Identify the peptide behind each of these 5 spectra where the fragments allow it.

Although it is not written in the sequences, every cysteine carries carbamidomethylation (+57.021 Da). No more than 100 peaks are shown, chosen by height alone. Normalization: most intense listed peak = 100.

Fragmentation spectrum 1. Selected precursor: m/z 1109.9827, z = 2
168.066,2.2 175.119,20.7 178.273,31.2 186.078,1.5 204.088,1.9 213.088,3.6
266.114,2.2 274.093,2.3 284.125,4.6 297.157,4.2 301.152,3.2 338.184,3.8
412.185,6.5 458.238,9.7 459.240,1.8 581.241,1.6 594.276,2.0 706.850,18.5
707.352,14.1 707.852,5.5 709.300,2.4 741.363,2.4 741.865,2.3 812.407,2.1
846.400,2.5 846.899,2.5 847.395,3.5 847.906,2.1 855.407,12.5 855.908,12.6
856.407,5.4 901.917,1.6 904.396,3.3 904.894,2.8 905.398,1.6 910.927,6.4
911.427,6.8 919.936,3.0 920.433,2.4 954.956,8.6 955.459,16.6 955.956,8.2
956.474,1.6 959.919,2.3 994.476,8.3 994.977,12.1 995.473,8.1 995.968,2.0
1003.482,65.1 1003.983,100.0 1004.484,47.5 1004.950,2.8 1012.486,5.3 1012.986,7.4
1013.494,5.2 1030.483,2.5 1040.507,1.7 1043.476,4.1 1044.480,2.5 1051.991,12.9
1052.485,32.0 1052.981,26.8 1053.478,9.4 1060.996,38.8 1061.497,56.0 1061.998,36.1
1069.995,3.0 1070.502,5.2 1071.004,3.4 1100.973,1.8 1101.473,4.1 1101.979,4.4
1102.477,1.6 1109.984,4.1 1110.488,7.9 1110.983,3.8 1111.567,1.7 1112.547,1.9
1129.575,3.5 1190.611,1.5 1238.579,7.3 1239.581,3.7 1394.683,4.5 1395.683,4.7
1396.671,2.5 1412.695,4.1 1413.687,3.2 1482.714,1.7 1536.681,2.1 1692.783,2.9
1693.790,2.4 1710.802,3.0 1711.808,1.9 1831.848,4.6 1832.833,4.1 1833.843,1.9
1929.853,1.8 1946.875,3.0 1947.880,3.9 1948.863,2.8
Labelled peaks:
m/z 175.12: y1+
m/z 213.09: b2+
m/z 266.11: b3-H2O+
m/z 284.13: b3+
m/z 297.16: int PAQ
m/z 301.15: int ATQ
m/z 412.19: b4+
m/z 458.24: y4+
m/z 459.24: y4+ M+1
m/z 706.85: y14++
m/z 707.35: y14++ M+1
m/z 707.85: y14++ M+2
m/z 709.30: b7-H3PO4+
m/z 741.36: y15-H3PO4++
m/z 741.87: y15-H3PO4++ M+1
m/z 812.41: y8-NH3+
m/z 855.41: y17-H3PO4++
m/z 855.91: y17-H3PO4++ M+1
m/z 856.41: y17-H3PO4++ M+2
m/z 904.40: y17++
m/z 904.89: y17++ M+1
m/z 905.40: y17++ M+2
m/z 954.96: y19-H3PO4++
m/z 955.46: y19-H3PO4++ M+1
m/z 955.96: y19-H3PO4++ M+2
m/z 956.47: y19-H3PO4++ M+3
m/z 959.92: y18-NH3++
m/z 1003.48: y20-H3PO4++
m/z 1003.98: y20-H3PO4++ M+1
m/z 1004.48: y20-H3PO4++ M+2
m/z 1043.48: y20-H2O++
m/z 1061.00: precursor-H3PO4++
m/z 1061.50: precursor-H3PO4++ M+1
m/z 1062.00: precursor-H3PO4++ M+2
m/z 1100.97: precursor-H2O++
m/z 1101.47: precursor-NH3++
m/z 1101.98: precursor-NH3++ M+1
m/z 1102.48: precursor-NH3++ M+2
m/z 1109.98: precursor++
m/z 1110.49: precursor++ M+1
m/z 1110.98: precursor++ M+2
m/z 1112.55: y11-NH3+
m/z 1129.58: y11+
m/z 1394.68: y14-H2O+
m/z 1395.68: y14-H2O+ M+1
m/z 1396.67: y14-H2O+ M+2
m/z 1412.70: y14+
m/z 1413.69: y14+ M+1
m/z 1831.85: b19-H3PO4+
m/z 1832.83: b19-H3PO4+ M+1
m/z 1833.84: b19-H3PO4+ M+2
m/z 1946.88: b20-H3PO4+
m/z 1947.88: b20-H3PO4+ M+1
m/z 1948.86: b20-H3PO4+ M+2
Peptide: DPAQPMS[+79.9663]PGEATQSGARPADR 0.99
Modifications: phosphorylation on S7
Molecular formula: C86H140N29O36PS
Cleavages seen: 7 of 20

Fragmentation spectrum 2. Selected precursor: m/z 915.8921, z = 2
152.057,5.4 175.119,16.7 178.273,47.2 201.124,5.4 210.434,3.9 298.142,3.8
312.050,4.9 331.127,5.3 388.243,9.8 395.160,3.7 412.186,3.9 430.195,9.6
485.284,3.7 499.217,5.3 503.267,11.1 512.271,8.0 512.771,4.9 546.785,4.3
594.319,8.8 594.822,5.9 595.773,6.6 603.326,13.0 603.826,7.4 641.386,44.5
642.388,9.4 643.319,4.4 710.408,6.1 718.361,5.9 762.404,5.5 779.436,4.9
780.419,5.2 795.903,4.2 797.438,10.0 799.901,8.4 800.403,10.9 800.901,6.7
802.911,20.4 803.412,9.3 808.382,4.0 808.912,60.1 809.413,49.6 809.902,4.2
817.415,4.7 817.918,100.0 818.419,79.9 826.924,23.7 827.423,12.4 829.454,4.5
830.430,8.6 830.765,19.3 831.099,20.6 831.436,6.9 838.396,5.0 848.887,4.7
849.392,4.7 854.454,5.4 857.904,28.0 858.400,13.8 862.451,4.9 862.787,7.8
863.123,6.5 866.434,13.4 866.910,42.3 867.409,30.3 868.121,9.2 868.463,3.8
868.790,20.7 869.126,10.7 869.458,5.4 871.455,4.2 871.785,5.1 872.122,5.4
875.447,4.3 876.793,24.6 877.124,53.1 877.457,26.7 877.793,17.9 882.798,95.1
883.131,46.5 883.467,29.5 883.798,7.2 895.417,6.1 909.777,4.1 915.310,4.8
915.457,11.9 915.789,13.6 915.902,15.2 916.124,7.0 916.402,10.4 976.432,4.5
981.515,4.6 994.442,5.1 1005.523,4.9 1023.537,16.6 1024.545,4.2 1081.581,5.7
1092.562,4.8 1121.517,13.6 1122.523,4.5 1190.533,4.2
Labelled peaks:
m/z 175.12: y1+
m/z 201.12: b2+
m/z 298.14: b3-NH3+
m/z 388.24: y3+
m/z 412.19: b4-H2O+
m/z 430.20: b4+
m/z 512.27: y10-H3PO4++
m/z 512.77: y10-H3PO4++ M+1
m/z 595.77: y11-H3PO4++
m/z 641.39: y6+
m/z 642.39: y6+ M+1
m/z 710.41: y7-H3PO4+
m/z 797.44: y8-H3PO4+
m/z 808.38: y7+
m/z 838.40: b8-H3PO4+
m/z 866.91: precursor-H3PO4++
m/z 867.41: precursor-H3PO4++ M+1
m/z 895.42: y8+
m/z 915.90: precursor++
m/z 916.40: precursor++ M+1
m/z 1023.54: y10-H3PO4+
m/z 1024.55: y10-H3PO4+ M+1
m/z 1121.52: y10+
m/z 1122.52: y10+ M+1
m/z 1190.53: y11-H3PO4+
Peptide: VTNDIS[+79.9663]PESS[+79.9663]PGVGRR 0.98
Modifications: phosphorylation on S6 and phosphorylation on S10
Molecular formula: C68H117N23O32P2
Cleavages seen: 8 of 15

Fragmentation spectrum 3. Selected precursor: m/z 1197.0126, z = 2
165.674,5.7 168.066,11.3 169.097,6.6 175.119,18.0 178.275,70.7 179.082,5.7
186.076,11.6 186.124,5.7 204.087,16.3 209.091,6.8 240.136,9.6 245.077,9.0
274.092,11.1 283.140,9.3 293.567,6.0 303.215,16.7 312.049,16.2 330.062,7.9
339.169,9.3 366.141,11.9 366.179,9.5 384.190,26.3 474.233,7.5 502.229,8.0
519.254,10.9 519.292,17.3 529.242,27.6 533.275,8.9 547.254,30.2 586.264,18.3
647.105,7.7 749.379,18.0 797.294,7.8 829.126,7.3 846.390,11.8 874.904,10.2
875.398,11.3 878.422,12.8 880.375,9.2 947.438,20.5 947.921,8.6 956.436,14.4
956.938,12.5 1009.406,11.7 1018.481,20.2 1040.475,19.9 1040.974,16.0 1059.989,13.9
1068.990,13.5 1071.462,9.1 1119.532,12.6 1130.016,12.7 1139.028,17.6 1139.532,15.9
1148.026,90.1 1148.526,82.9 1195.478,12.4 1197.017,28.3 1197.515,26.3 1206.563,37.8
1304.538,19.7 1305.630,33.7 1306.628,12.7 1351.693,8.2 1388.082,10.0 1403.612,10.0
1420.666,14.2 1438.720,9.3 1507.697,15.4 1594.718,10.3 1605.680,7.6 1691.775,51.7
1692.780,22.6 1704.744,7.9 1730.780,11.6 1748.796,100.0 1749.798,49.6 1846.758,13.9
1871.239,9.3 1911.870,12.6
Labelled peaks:
m/z 169.10: int PA
m/z 175.12: y1+
m/z 283.14: int GGPA
m/z 303.22: y2+
m/z 366.18: b5-H2O+
m/z 384.19: b5+
m/z 519.25: a6+
m/z 519.29: y4+
m/z 529.24: b6-H2O+
m/z 547.25: b6+
m/z 586.26: b7-H2O+
m/z 749.38: y6+
m/z 846.39: y16-H3PO4++
m/z 874.90: y17-H3PO4++
m/z 875.40: y17-H3PO4++ M+1
m/z 878.42: y7+
m/z 947.44: y8-H3PO4+
m/z 956.44: y18-H3PO4++
m/z 956.94: y18-H3PO4++ M+1
m/z 1018.48: y9-H3PO4+
m/z 1040.48: y20-H3PO4++
m/z 1040.97: y20-H3PO4++ M+1
m/z 1068.99: y21-H3PO4++
m/z 1071.46: b12-H2O+
m/z 1119.53: y10-H3PO4+
m/z 1148.03: precursor-H3PO4++
m/z 1148.53: precursor-H3PO4++ M+1
m/z 1197.02: precursor++
m/z 1197.52: precursor++ M+1
m/z 1206.56: y11-H3PO4+
m/z 1304.54: y11+
m/z 1305.63: y12-H3PO4+
m/z 1306.63: y12-H3PO4+ M+1
m/z 1403.61: y12+
m/z 1420.67: y13-H3PO4+
m/z 1507.70: y14-H3PO4+
m/z 1594.72: y15-H3PO4+
m/z 1605.68: y14+
m/z 1691.78: y16-H3PO4+
m/z 1692.78: y16-H3PO4+ M+1
m/z 1748.80: y17-H3PO4+
m/z 1749.80: y17-H3PO4+ M+1
m/z 1846.76: y17+
m/z 1911.87: y18-H3PO4+
Peptide: TGGPAYGPSSDVSTAS[+79.9663]ETESEKR 0.99
Modifications: phosphorylation on S16
Molecular formula: C94H150N27O44P
Cleavages seen: 10 of 22

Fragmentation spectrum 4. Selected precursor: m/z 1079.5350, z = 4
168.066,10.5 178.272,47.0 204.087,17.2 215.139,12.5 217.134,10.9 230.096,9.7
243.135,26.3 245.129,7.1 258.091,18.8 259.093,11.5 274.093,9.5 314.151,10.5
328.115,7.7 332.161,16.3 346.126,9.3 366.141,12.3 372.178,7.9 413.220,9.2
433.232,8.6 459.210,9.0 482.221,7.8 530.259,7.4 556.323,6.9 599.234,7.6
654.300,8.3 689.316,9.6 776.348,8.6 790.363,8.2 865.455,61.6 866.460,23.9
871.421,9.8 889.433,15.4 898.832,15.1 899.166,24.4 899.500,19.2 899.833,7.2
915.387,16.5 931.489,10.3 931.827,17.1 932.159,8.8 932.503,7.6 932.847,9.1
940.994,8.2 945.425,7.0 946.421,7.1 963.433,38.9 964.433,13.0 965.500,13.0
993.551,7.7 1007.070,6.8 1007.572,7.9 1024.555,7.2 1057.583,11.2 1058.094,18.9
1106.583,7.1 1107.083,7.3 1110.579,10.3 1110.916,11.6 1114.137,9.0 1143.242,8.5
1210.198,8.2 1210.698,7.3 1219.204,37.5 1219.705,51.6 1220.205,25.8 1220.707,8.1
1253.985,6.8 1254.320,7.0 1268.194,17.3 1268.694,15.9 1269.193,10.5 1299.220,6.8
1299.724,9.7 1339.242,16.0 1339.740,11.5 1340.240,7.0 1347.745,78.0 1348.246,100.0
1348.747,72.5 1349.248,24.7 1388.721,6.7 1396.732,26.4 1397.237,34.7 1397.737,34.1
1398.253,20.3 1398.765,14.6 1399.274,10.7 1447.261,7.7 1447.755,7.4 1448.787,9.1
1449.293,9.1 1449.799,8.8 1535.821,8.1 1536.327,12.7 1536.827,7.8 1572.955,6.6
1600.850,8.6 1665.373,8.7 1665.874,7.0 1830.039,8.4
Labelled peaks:
m/z 215.14: a2+
m/z 217.13: int PF-CO
m/z 230.10: int PC-CO
m/z 243.14: b2+
m/z 245.13: int PF
m/z 258.09: int PC
m/z 259.09: int EE
m/z 314.15: int SPF-H2O
m/z 328.12: int EES-H2O
m/z 332.16: int SPF
m/z 346.13: int EES
m/z 372.18: b3+
m/z 433.23: y8-H3PO4++
m/z 459.21: b4+
m/z 482.22: y8++
m/z 556.32: y5-H3PO4+
m/z 654.30: y5+
m/z 689.32: int PFSVEE
m/z 790.36: b7+
m/z 865.46: y8-H3PO4+
m/z 866.46: y8-H3PO4+ M+1
m/z 871.42: b8-H2O+
m/z 889.43: b8+
m/z 931.49: y25+++
m/z 931.83: y25+++ M+1
m/z 932.16: y25+++ M+2
m/z 932.50: y25+++ M+3
m/z 945.43: y8-H2O+
m/z 946.42: y8-H2O+ M+1
m/z 963.43: y8+
m/z 964.43: y8+ M+1
m/z 993.55: y9-H3PO4+
m/z 1007.07: y19-H3PO4++
m/z 1007.57: y19-H3PO4++ M+1
m/z 1106.58: y20++
m/z 1107.08: y20++ M+1
m/z 1114.14: y21-H3PO4++
m/z 1219.20: y23-H3PO4++
m/z 1219.71: y23-H3PO4++ M+1
m/z 1220.21: y23-H3PO4++ M+2
m/z 1220.71: y23-H3PO4++ M+3
m/z 1268.19: y23++
m/z 1268.69: y23++ M+1
m/z 1269.19: y23++ M+2
m/z 1299.22: y24-H3PO4++
m/z 1299.72: y24-H3PO4++ M+1
m/z 1347.75: y25-H3PO4++
m/z 1348.25: y25-H3PO4++ M+1
m/z 1348.75: y25-H3PO4++ M+2
m/z 1349.25: y25-H3PO4++ M+3
m/z 1396.73: y25++
m/z 1397.24: y25++ M+1
m/z 1397.74: y25++ M+2
m/z 1398.25: y25++ M+3
m/z 1447.26: y26++
m/z 1447.76: y26++ M+1
m/z 1448.79: y27-H3PO4++
m/z 1449.29: y27-H3PO4++ M+1
m/z 1449.80: y27-H3PO4++ M+2
m/z 1535.82: y29-H3PO4++
m/z 1536.33: y29-H3PO4++ M+1
m/z 1536.83: y29-H3PO4++ M+2
Peptide: IEESPFSVEESSTTPCPLLTGGRPLPTLEVKPPDRPSS[+79.9663]K 0.70; IEESPFSVEESSTTPCPLLTGGRPLPTLEVKPPDRPS[+79.9663]SK 0.30
The fragments leave the site open.

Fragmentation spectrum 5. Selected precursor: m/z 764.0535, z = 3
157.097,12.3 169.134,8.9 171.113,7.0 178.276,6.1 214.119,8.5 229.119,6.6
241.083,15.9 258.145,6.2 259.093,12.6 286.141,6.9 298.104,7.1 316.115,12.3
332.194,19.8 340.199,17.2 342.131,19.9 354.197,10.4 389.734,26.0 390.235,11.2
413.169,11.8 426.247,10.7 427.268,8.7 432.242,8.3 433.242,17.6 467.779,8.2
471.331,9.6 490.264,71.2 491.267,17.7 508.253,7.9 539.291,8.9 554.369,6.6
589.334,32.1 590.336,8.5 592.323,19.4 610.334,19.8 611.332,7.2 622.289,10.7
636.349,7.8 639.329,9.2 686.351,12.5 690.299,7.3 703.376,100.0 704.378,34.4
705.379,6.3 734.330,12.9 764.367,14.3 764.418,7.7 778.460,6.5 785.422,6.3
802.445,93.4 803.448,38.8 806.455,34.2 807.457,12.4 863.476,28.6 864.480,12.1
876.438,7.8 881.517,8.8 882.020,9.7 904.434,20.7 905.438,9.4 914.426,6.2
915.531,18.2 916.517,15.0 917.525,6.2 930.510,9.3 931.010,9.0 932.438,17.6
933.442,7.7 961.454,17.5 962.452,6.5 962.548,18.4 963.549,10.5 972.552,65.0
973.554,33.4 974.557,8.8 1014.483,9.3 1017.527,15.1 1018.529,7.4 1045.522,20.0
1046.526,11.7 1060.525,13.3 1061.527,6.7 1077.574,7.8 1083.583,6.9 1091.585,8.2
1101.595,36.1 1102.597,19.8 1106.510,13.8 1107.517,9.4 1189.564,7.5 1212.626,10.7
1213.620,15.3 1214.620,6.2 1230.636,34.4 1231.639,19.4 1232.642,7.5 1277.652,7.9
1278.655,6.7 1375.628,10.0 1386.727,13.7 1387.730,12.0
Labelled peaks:
m/z 157.10: int VG
m/z 171.11: b2+
m/z 214.12: int VN
m/z 229.12: int VE
m/z 241.08: int EE-H2O
m/z 258.15: y2-NH3+
m/z 259.09: int EE
m/z 286.14: int GVE
m/z 298.10: int EEG-H2O
m/z 316.12: int EEG
m/z 332.19: y3+
m/z 354.20: b9-H3PO4++
m/z 427.27: b5+
m/z 432.24: b11-H3PO4++
m/z 433.24: y4+
m/z 490.26: y5+
m/z 491.27: y5+ M+1
m/z 589.33: y6+
m/z 590.34: y6+ M+1
m/z 610.33: b8-H3PO4+
m/z 611.33: b8-H3PO4+ M+1
m/z 639.33: b15-H3PO4++
m/z 686.35: y7-NH3+
m/z 690.30: b8-H2O+
m/z 703.38: y7+
m/z 704.38: y7+ M+1
m/z 705.38: y7+ M+2
m/z 785.42: y8-NH3+
m/z 802.45: y8+
m/z 803.45: y8+ M+1
m/z 806.46: b10-H3PO4+
m/z 807.46: b10-H3PO4+ M+1
m/z 863.48: b11-H3PO4+
m/z 864.48: b11-H3PO4+ M+1
m/z 876.44: a10+
m/z 904.43: b10+
m/z 905.44: b10+ M+1
m/z 915.53: y9+
m/z 961.45: b11+
m/z 962.45: b11+ M+1
m/z 962.55: b12-H3PO4+
m/z 963.55: b12-H3PO4+ M+1
m/z 972.55: y10+
m/z 973.55: y10+ M+1
m/z 974.56: y10+ M+2
m/z 1060.53: b12+
m/z 1061.53: b12+ M+1
m/z 1083.58: y11-H2O+
m/z 1091.59: b13-H3PO4+
m/z 1101.60: y11+
m/z 1102.60: y11+ M+1
m/z 1189.56: b13+
m/z 1212.63: y12-H2O+
m/z 1213.62: y12-NH3+
m/z 1214.62: y12-NH3+ M+1
m/z 1230.64: y12+
m/z 1231.64: y12+ M+1
m/z 1232.64: y12+ M+2
m/z 1277.65: b15-H3PO4+
m/z 1278.66: b15-H3PO4+ M+1
m/z 1375.63: b15+
m/z 1386.73: y14+
m/z 1387.73: y14+ M+1
Peptide: GLKGAGGS[+79.9663]PVGVEEGLVNVGTGQK 0.99
Modifications: phosphorylation on S8
Molecular formula: C94H161N28O36P
Cleavages seen: 14 of 23

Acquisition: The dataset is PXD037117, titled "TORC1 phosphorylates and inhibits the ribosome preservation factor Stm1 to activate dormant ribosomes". Organisms in this study: Saccharomyces cerevisiae and Homo sapiens. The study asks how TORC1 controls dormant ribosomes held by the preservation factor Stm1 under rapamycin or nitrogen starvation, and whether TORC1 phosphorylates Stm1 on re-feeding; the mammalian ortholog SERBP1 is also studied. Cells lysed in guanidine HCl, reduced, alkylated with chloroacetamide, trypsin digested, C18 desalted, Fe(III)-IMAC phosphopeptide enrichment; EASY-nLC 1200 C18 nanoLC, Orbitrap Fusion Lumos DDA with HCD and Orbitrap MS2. Analysis was carried out on Orbitrap Fusion Lumos.